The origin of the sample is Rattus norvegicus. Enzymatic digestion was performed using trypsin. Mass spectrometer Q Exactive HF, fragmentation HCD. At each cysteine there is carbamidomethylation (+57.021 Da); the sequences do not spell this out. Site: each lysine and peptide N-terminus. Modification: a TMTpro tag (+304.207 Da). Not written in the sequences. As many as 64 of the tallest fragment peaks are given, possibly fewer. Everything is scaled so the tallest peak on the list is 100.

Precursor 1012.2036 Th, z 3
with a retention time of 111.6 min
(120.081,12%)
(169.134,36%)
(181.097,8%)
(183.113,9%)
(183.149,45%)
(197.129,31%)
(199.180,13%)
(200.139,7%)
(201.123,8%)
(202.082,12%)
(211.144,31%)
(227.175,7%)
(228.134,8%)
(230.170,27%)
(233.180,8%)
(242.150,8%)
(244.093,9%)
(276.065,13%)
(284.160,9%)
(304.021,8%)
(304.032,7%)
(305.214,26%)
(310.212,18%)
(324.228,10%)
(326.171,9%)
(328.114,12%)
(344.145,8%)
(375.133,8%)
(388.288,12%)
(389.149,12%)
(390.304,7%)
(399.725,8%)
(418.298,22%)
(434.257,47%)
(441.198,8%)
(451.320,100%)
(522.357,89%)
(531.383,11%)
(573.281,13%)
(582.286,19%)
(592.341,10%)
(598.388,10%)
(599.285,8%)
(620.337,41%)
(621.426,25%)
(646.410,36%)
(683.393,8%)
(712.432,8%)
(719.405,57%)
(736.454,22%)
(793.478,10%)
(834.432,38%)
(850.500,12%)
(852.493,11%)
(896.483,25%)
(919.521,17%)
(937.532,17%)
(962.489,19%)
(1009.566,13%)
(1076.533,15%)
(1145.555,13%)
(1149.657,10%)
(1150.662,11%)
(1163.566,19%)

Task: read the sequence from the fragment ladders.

The precursor's neutral mass is 3033.589 Da, given m/z 1012.2036 and charge 3+.

For the y series, read from the C-terminus and start from water plus a proton (19.018):
y1 451.320: +432.302 = K(+304.21)
y2 522.357: +71.037 = A
y3 621.426: +99.069 = V
y4 736.454: +115.028 = D
y5 896.483: +160.029 = C(+57.02)
y6 1009.566: +113.083 = L/I
What remains between the final y ion and the whole peptide (MH+)? 2025.03 = a gap, left open

Reading the b ions from the N-terminus, with a proton (1.007) as the start:
b1 434.257: +433.250 = E with the terminal +304.21
b2 620.337: +186.080 = W
b3 719.405: +99.068 = V
b4 834.432: +115.027 = D
b5 962.489: +128.057 = Q
b6 1076.533: +114.044 = N
b7 1163.566: +87.033 = S

The complement of y 1009.566 lies 862.47 from b 1163.566: a gap, left open

Sequence with mass gaps: EWVDQNS<gap 862.47>LCDVAK. L stands for leucine or isoleucine, which have the same mass.

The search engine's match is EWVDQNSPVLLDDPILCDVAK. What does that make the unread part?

862.47 = PVLLDDPI (calculated 862.480)
Calculated mass 3033.598 Da; observed 3033.589 Da.

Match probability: 99%
Labelled peaks:
  451.32 y1
  522.36 y2
  719.41 b3
  434.26 b1
  183.15 internal PI-CO
  620.34 b2
  834.43 b4
  169.13 internal PV-CO
  211.14 internal PI
  197.13 internal PV
  305.21 whole tag
  896.48 y5
  621.43 y3
  736.45 y4
  1163.57 b7
  962.49 b5
  310.21 internal PVL
  1076.53 b6
  1145.56 b7-H2O
  276.07 internal CD
  1009.57 y6
  199.18 internal LL-CO
  389.15 internal LCD
  202.08 internal NS
  328.11 internal DDP
  324.23 internal PIL
  592.34 a2
  244.09 internal DQ
  326.17 internal DPI
  284.16 internal SPV
  599.29 internal PILCD
  375.13 internal CDV
  441.20 internal LDDP
  344.15 internal LDD
  227.18 internal LL